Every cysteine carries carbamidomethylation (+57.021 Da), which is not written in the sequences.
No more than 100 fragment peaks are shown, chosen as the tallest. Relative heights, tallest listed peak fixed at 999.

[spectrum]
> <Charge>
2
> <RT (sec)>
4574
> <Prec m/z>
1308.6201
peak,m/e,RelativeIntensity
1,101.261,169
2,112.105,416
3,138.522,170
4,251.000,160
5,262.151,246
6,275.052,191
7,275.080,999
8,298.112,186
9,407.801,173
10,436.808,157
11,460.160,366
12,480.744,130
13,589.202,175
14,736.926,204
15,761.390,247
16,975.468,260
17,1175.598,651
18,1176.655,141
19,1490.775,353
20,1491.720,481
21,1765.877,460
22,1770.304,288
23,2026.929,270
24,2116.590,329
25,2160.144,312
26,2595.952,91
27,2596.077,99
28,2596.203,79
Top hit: NCNAEYVFQSLDSLLTEEQLSR
Estimated confidence: fairly high
Modifications: only the fixed ones | Calculated mass: 2615.2173 Da | Mass error: +3.2 ppm | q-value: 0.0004 | From protein: Nucleotidyl transferase domain-containing protein (TPE_0728, S6A852) | Location: 71-92 | Measured neutral mass: 2615.226 Da | Order not fixed by the main ion series: N1-C2, N3-A4, Y6-Q9, S10-L20, S21-R22
Interpreted peaks: y2 262.151; b2 275.080; b4 460.160; b5 589.202; y13 1490.775

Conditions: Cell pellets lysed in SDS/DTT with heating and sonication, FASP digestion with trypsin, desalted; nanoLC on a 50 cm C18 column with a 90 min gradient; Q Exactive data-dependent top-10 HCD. Recorded for this sample: organism: Treponema pedis; material: cell pellet. Digest: trypsin. The data come from Q Exactive.